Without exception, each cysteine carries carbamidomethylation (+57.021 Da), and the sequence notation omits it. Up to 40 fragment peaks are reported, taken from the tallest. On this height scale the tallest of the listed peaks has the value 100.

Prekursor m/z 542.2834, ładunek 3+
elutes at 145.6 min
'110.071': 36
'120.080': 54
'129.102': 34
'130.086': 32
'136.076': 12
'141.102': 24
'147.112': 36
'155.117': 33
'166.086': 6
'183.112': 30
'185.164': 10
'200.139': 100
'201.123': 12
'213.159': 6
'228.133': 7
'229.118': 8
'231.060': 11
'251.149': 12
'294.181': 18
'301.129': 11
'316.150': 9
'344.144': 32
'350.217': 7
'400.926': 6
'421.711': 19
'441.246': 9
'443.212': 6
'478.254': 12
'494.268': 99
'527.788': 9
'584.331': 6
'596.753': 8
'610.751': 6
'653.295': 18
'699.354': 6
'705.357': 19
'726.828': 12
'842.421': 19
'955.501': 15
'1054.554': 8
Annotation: y1 at 147.112, y2 at 294.181, y3 at 441.246, y5 at 705.357, y6 at 842.421, y6++ at 421.711, y7 at 955.501, y7++ at 478.254, y8 at 1054.554, y8++ at 527.788, y9++ at 584.331, y11++ at 699.354, b2 at 228.133, y1-H2O at 129.102, y1-NH3 at 130.086, a2 at 200.139, int(IV-CO) at 185.164, int(ID-CO) at 201.123, int(IV) at 213.159, int(ID) at 229.118, int(DD) at 231.060, int(LH) at 251.149, int(HY) at 301.129, int(IDD) at 344.144, int(VLH) at 350.217, int(DDIV) at 443.212, imm. H at 110.071, imm. F at 120.080, imm. Y at 136.076
Candidate sequences:
1. NIDDIVLHYTFFK - 0.99
PTMs: none; Precursor mass error: -0.8 ppm; Share of listed intensity explained: 69%; Bond coverage: 9 of 12; Protein match: Cox11 protein (DASC09_003060, A0AAV5QE99); Precursor neutral mass: 1623.828 Da

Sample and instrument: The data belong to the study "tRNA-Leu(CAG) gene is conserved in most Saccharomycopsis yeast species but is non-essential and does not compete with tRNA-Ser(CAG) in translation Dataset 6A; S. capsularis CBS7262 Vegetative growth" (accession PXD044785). The sample derives from Saccharomycopsis capsularis. The sample: strain: CBS7262; material: cells; time: vegetative growth, 3 days; medium: YPD agar. Enzyme: trypsin. Instrument used: Q Exactive. Fragmentation used: HCD.